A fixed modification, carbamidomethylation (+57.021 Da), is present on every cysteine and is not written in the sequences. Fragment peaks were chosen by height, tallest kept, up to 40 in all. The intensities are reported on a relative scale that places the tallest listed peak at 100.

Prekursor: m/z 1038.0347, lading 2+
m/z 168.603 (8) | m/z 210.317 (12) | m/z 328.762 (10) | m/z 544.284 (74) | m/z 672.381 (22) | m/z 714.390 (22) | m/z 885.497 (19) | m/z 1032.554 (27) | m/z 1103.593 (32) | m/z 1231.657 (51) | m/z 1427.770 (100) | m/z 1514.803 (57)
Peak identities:
m/z 544.284: y5
m/z 672.381: y6 +K
m/z 885.497: y8 +NV
m/z 1032.554: y9 +F
m/z 1103.593: y10 +A
m/z 1231.657: y12 +GA
m/z 1427.770: y14 +PV
m/z 714.390: y14^2
m/z 1514.803: y15 +S
Ranked matches:
1. VSTSWSPVGAAFNVKPQGSR [0.90]
Modifications: none; Molecular formula: C92H143N27O28; Matched intensity: 93%

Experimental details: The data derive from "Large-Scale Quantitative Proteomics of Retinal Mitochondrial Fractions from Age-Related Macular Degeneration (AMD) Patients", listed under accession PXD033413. The sample was taken from Homo sapiens. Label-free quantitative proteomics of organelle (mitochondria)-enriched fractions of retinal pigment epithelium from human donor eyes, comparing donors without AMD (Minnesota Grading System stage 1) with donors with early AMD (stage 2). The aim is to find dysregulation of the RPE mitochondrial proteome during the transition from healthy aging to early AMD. Digestion enzyme: trypsin. Analysis was carried out on Orbitrap Fusion Lumos.